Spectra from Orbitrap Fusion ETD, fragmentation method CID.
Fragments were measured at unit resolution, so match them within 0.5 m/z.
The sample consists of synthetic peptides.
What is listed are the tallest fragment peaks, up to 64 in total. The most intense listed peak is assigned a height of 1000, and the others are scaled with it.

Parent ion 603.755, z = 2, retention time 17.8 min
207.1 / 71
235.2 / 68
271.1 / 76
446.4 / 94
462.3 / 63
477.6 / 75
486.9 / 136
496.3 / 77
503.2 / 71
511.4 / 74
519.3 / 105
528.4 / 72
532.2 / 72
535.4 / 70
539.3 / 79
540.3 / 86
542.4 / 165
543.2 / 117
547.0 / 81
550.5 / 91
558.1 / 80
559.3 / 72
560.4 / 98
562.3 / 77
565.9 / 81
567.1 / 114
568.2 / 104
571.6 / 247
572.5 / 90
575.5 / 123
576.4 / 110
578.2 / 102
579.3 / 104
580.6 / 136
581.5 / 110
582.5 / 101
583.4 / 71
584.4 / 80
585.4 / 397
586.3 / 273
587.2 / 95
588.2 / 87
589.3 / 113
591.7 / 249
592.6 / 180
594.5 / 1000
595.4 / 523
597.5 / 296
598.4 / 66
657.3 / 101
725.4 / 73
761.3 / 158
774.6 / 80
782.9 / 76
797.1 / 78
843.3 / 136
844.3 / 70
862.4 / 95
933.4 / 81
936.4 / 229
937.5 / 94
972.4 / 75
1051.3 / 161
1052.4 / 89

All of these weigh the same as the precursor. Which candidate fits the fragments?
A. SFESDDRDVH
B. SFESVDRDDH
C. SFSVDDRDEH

SFESVDRDDH, option B.

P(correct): 99%
Fragment annotation: a2 = 207.1 | b2 = 235.2 | y2 = 271.1 | y8(2+) = 486.9 | b5-18 = 532.2 | y4 = 542.4 | y9(2+) = 560.4 | precursor-18(2+) = 594.5 | y5 = 657.3 | y7 = 843.3 | y7 13C = 844.3 | b8 = 936.4 | b8 13C = 937.5 | y8 = 972.4 | b9 = 1051.3 | b9 13C = 1052.4